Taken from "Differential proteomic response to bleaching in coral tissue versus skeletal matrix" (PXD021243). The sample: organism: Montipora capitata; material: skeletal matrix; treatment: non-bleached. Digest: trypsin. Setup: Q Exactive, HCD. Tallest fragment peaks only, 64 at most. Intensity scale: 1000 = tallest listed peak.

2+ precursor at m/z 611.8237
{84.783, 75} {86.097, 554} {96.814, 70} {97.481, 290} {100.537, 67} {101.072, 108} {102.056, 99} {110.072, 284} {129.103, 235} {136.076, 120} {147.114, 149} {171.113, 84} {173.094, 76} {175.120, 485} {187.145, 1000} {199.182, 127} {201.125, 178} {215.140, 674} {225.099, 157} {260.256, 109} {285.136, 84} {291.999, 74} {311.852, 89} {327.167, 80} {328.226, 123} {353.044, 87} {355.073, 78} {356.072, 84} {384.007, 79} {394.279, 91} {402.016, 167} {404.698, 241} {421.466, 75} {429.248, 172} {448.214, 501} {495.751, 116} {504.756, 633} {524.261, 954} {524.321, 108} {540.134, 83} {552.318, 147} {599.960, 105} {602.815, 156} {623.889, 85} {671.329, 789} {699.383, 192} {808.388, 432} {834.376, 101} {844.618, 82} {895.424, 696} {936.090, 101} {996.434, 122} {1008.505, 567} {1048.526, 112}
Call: TIISHFPHDR
Confidence in the match: firm, 99%
Other possibilities: n/a
Formula: C55H83N17O15; Monoisotopic mass: 1221.6255 Da; Precursor mass error: +6.0 ppm; Backbone bonds with an ion: 6 of 9; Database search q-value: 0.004; Observed mass: 1221.633 Da
Explained peaks:
{84.783, 75} [?] {86.097, 554} [immonium L/I] {96.814, 70} [?] {97.481, 290} [?] {100.537, 67} [?] {101.072, 108} [?] {102.056, 99} [?] {110.072, 284} [immonium H] {129.103, 235} [?] {136.076, 120} [?] {147.114, 149} [?] {171.113, 84} [?] {173.094, 76} [?] {175.120, 485} [y1] {187.145, 1000} [a2] {199.182, 127} [?] {201.125, 178} [internal IS] {215.140, 674} [b2] {225.099, 157} [internal SH] {260.256, 109} [?] {285.136, 84} [internal HF] {291.999, 74} [?] {311.852, 89} [?] {327.167, 80} [y5-H2O²⁺] {328.226, 123} [b3] {353.044, 87} [?] {355.073, 78} [?] {356.072, 84} [?] {384.007, 79} [?] {394.279, 91} [?] {402.016, 167} [?] {404.698, 241} [y6²⁺] {421.466, 75} [?] {429.248, 172} [?] {448.214, 501} [y7²⁺] {495.751, 116} [y8-H2O²⁺] {504.756, 633} [y8²⁺] {524.261, 954} [y4] {524.321, 108} [a5] {540.134, 83} [?] {552.318, 147} [b5] {599.960, 105} [?] {602.815, 156} [precursor-H2O²⁺] {623.889, 85} [?] {671.329, 789} [y5] {699.383, 192} [b6] {808.388, 432} [y6] {834.376, 101} [?] {844.618, 82} [?] {895.424, 696} [y7] {936.090, 101} [?] {996.434, 122} [?] {1008.505, 567} [y8] {1048.526, 112} [b9]